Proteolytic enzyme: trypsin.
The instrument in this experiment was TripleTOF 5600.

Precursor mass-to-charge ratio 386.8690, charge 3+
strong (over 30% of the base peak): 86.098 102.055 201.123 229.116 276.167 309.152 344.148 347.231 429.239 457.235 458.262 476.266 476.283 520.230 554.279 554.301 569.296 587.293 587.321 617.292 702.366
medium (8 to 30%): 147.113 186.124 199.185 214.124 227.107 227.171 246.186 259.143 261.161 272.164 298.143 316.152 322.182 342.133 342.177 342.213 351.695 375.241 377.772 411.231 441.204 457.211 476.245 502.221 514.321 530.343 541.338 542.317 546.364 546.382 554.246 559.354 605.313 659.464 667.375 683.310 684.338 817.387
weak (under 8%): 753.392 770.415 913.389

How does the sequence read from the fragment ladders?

Since the precursor at m/z 386.8690 has charge 3+, its neutral mass is 1157.585 Da.

y series | from C-terminus | start H2O + H+ (19.018):
y1 147.113: +128.095 = K
y2 246.186: +99.073 = V
y3 347.231: +101.045 = T
y4 476.266: +129.035 = E
y5 605.313: +129.047 = E
y6 702.366: +97.053 = P
y7 817.387: +115.021 = D
Taking the last y ion from MH+ leaves 341.21 = a gap, not read here

For the b series, read from the N-terminus and start from a proton (1.007):
b2 229.116: +228.109 = possibly D + L/I, or E + V, or M + P
b4 457.235: +228.119 = possibly D + L/I, or E + V
b5 554.279: +97.044 = P

Joining the ladders at b 229.116 and y 817.387: 113.10 = L/I

Result: [228.109]LDPEETVK, incomplete where a mass is shown. I and L are not distinguished.

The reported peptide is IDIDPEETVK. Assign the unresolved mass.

228.109 Da is ID, whose residues add up to 228.111.
The peptide's calculated mass is 1157.582 Da.

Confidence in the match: 0.99
Fragment ions:
ion	m/z
L/I immonium	86.098
E immonium	102.055
y1	147.113
a2	201.123
b2	229.116
y2	246.186
y3	347.231
b4	457.235
y4-H2O	458.262
y4	476.266
b5	554.279
y5-H2O	587.293
y5	605.313
y6	702.366
y7	817.387